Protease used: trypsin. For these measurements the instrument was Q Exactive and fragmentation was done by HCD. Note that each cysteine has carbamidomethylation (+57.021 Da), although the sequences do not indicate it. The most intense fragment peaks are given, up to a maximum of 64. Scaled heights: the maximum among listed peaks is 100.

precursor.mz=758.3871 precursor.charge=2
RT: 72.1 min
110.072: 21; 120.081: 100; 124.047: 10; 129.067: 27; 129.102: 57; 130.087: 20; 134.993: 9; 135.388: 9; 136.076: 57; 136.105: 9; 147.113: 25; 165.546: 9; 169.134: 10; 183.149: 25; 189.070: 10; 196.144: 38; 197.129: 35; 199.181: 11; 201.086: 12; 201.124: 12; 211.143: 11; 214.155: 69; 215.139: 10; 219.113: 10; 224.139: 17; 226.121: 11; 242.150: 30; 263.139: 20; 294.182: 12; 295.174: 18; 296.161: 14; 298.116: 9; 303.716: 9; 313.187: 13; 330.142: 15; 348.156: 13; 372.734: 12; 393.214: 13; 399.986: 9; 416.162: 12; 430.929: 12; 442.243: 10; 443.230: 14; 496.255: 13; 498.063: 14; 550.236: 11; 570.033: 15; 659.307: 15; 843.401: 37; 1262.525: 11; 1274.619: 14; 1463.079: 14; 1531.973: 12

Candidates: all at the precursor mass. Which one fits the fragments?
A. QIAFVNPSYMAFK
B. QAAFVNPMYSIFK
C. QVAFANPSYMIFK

A

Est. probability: 99%
Fragment assignments:
120.081 immonium F
129.102 y1-18
130.087 y1-17
136.076 immonium Y
147.113 y1
214.155 a2
219.113 AF internal
224.139 b2-18
242.150 b2
294.182 y2
295.174 b3-18
296.161 b3-17
313.187 b3
330.142 PSY-18 internal
348.156 PSY internal
442.243 b4-18
443.230 b4-17
496.255 y4
550.236 PSYMA internal
843.401 y7
1274.619 y11